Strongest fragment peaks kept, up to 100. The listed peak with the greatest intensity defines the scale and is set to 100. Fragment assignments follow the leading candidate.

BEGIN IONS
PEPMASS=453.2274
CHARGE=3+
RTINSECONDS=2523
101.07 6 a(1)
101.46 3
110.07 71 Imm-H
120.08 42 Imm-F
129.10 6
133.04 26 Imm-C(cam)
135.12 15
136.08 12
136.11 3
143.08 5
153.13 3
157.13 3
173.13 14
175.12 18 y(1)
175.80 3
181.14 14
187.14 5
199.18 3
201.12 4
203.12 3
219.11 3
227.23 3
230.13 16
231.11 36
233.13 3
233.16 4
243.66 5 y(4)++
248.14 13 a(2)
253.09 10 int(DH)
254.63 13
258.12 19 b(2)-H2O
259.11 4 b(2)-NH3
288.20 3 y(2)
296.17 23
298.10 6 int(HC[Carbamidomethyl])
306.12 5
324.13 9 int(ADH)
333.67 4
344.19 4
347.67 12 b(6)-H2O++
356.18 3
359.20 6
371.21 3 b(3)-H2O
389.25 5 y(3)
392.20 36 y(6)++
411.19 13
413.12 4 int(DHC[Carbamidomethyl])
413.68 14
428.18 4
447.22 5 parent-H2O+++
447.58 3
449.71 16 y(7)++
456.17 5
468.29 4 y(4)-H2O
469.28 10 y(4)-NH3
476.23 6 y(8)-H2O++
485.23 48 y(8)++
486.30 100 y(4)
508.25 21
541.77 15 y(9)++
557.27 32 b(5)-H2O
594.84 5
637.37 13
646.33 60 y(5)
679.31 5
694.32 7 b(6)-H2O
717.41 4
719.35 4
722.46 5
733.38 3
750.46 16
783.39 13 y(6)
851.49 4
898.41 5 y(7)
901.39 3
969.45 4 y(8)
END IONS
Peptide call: QFIADHC[Carbamidomethyl]PTLR, near certain, 99%
PTMs: carbamidomethylation on C7 | Formula: C59H92N18O17S | Calculated monoisotopic mass: 1356.6609 Da | Share of listed intensity explained: 64% | Protein: COP9 signalosome complex subunit 1 (GPS1, Q13098) | Position in protein: 61-71 | Organism: Homo sapiens | Observed mass: 1356.660 Da | Residues whose order the peaks leave open: Q1-F2

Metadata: Origin (species): Homo sapiens. Conditions of this sample: strain: HCA2-hTert; material: primary fibroblasts; genotype: ATG7 knockout; treatment: heavy SILAC labeling (13C6 Arg, 13C6 Lys); time: 2 days of labeling; medium: SILAC MEM with 15% dialyzed FBS; setting: confluent quiescent culture. The fragments were produced by HCD.